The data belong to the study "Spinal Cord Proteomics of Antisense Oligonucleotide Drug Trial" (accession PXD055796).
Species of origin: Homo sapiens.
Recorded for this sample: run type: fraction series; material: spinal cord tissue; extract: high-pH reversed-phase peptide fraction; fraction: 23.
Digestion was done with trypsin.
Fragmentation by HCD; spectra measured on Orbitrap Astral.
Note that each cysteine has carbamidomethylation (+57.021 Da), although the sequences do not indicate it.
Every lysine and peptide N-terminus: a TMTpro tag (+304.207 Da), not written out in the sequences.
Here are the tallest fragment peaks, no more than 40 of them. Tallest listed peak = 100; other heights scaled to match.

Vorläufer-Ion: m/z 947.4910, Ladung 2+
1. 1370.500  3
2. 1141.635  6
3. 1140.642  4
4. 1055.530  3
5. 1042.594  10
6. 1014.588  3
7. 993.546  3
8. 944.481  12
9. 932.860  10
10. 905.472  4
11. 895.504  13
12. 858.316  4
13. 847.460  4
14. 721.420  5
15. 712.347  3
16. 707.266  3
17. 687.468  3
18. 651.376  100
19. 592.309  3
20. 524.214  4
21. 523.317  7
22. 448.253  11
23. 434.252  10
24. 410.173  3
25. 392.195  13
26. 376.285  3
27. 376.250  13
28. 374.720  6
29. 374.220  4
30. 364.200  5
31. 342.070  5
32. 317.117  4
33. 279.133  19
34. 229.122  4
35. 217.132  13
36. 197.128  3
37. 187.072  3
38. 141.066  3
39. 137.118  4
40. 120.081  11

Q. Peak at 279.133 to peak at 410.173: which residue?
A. The spacing of 131.040 matches methionine (M), whose residue mass is 131.040.

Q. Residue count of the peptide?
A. Its length is 13 residues.

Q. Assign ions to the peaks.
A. imm. F = 120.081 | y2 = 279.133 | b1 = 376.250 | PFF internal = 392.195 | y3 = 410.173 | b2 = 523.317 | b3 = 651.376 | b5 = 895.504 | b7 = 1141.635

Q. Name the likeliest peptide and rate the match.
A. {"AFQPFFVELTMPY": "secure"}

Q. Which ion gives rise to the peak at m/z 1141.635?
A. At m/z 1141.635 the ion is b7, which denotes the first 7 residues (AFQPFFV), charge 1+.

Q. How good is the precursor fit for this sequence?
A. Expected m/z 947.4926; deviation -1.7 ppm.